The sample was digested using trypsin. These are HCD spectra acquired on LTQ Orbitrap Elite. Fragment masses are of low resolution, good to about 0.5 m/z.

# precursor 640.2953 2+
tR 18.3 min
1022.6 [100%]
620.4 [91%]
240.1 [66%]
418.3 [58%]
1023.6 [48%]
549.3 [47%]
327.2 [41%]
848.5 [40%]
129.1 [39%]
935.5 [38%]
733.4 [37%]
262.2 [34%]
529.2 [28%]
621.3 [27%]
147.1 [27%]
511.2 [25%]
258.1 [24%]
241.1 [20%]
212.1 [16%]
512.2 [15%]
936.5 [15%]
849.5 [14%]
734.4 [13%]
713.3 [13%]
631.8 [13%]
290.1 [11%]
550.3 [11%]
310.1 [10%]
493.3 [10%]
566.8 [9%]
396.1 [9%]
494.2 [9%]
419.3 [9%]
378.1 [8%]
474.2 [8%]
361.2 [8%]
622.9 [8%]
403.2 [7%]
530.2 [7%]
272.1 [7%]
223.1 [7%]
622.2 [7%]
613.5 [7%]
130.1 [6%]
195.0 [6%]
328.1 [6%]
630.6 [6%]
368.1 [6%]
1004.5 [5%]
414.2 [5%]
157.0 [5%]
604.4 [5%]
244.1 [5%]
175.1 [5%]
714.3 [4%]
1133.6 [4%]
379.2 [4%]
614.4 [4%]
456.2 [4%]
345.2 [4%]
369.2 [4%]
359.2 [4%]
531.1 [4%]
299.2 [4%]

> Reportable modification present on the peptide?
None to report.

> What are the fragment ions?
147.1 y1 +K, 262.2 y2 +D, 361.2 y3 +V, 418.3 y4 +G, 549.3 y5 +M, 620.4 y6 +A, 733.4 y7 +I, 848.5 y8 +D, 935.5 y9 +S, 1022.6 y10 +S, 258.1 b2 +EQ, 345.2 b3 +S, 129.1 y1-H2O, 244.1 y2-H2O, 1004.5 y10-H2O, 566.8 y11-H2O²⁺, 240.1 b2-H2O, 327.2 b3-H2O, 414.2 b4-H2O, 529.2 b5-H2O, 713.3 b7-H2O, 419.3 y4 M+1, 550.3 y5 M+1, 621.3 y6 M+1, 734.4 y7 M+1, 849.5 y8 M+1, 936.5 y9 M+1, 1023.6 y10 M+1

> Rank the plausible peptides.
* EQSSDIAMGVDK (confident, 99%)

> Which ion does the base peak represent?
mz=1022.6; ion=y10; description=the last 10 residues (SSDIAMGVDK), charge 1+